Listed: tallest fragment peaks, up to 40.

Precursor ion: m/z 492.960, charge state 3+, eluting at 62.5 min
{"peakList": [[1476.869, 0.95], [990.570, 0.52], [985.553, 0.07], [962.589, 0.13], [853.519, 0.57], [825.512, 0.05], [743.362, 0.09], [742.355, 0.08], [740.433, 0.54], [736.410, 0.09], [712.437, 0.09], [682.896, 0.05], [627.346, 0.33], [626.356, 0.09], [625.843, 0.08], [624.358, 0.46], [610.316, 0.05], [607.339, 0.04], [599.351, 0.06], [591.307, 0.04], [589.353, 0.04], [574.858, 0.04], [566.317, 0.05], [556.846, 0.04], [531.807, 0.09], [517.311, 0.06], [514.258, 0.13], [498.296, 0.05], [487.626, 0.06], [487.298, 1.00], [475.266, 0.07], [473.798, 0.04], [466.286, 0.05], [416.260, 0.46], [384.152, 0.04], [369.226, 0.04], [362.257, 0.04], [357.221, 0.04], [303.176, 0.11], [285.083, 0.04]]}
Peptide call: LIDREILHALAGR - 99%
Modifications: none | Theoretical neutral mass: 1475.8572 Da | Protein match: Polyphosphate kinase (ppk, A0A1M5IBI1) | Protein's organism: Flavobacterium johnsoniae | Neutral mass: 1475.858 Da | Order not shown by the fragments: D3-R4, A11-R13
Peaks accounted for: 303.176 = y3, 416.260 = y4, 487.298 = y5, 624.358 = y6, 369.226 = y7(2+), 625.843 = y11(2+), 498.296 = b4, 627.346 = b5, 740.433 = b6, 853.519 = b7, 990.570 = b8, 607.339 = y6-17, 610.316 = b5-17, 599.351 = a5, 712.437 = a6, 825.512 = a7, 1476.869 = precursor, 514.258 = IDRE internal

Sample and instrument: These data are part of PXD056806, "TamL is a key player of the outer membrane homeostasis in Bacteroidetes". The biological source of the sample is Flavobacterium johnsoniae. The sample: medium: CYE medium. Digestion of the proteins employed trypsin. Acquisition was done on timsTOF Pro.